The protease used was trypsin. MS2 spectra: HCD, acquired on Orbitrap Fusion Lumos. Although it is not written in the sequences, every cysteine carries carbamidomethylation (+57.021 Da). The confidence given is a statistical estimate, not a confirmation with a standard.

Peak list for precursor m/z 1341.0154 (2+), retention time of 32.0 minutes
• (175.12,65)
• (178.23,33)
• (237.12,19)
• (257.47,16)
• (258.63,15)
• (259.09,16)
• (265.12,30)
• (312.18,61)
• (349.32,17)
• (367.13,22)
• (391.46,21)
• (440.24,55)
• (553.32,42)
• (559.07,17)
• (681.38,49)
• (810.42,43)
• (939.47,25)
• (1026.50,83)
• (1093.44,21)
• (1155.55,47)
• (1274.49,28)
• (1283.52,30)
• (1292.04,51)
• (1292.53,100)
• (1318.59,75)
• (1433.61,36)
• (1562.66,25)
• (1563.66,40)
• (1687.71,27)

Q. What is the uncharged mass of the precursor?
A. 2680.016 Da, which is the difference m/z − 1.00728 multiplied by 2.

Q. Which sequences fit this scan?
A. YTDQS[Phospho]GEEEEDYESEEQLQHR - 95% or YT[Phospho]DQSGEEEEDYESEEQLQHR - 5%

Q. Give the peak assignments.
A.
175.12: y1+
312.18: y2+
440.24: y3+
553.32: y4+
681.38: y5+
810.42: y6+
939.47: y7+
1026.50: y8+
1155.55: y9+
1318.59: y10+
1433.61: y11+
1562.66: y12+
265.12: b2+
237.12: a2+
1292.04: precursor-H3PO4++
259.09: internal EE
1292.53: precursor-H3PO4++ M+1
1563.66: y12+ M+1

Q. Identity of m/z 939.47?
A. At m/z 939.47: y7+, corresponding to the last 7 residues (EEQLQHR), charge 1+.

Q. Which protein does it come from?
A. Ubiquinone biosynthesis protein COQ9, mitochondrial (Coq9, Q8K1Z0), residues 77 to 97.